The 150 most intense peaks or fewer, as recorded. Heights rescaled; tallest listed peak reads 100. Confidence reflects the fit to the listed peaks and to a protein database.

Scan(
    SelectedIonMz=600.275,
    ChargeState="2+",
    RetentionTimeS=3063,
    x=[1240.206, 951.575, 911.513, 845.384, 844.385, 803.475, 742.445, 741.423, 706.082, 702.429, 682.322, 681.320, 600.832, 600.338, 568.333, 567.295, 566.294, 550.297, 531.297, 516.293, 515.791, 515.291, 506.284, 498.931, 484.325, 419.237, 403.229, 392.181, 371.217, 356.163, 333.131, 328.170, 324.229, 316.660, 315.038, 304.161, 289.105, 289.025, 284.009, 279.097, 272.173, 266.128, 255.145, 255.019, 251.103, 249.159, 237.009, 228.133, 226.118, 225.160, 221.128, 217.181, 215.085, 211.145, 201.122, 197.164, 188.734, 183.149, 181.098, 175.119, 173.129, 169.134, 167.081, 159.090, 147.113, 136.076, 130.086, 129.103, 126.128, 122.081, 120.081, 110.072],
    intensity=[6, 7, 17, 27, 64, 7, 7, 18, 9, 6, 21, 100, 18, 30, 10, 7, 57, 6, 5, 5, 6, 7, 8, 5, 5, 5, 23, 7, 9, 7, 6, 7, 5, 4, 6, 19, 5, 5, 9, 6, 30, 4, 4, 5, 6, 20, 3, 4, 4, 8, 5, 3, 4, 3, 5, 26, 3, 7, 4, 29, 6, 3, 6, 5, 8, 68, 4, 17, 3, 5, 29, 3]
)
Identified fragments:
y1	175.119
y2	304.161
y3	403.229
y4	566.294
y5	681.320
y6	844.385
b3	356.163
a2	215.085
a3	328.170
internal YD-CO	251.103
internal YD	279.097
internal LYD	392.181
imm(Y)	136.076
y4 iso1	567.295
y5 iso1	682.322
y6 iso1	845.384
Shortlist:
1. [Gln->pyro-Glu]-QMLYDYVER	99%
PTMs: cyclisation to pyroglutamate on the N-terminus; Chemical formula: C54H78N12O17S; Intensity explained: 49%; Backbone bonds with an ion: 6 of 8; Source protein: DNA polymerase delta subunit 3 (POLD3, Q15054); Taxon: Homo sapiens; Observed mass: 1198.535 Da

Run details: Origin (species): Homo sapiens. Protease: trypsin. Method used for fragmentation: HCD.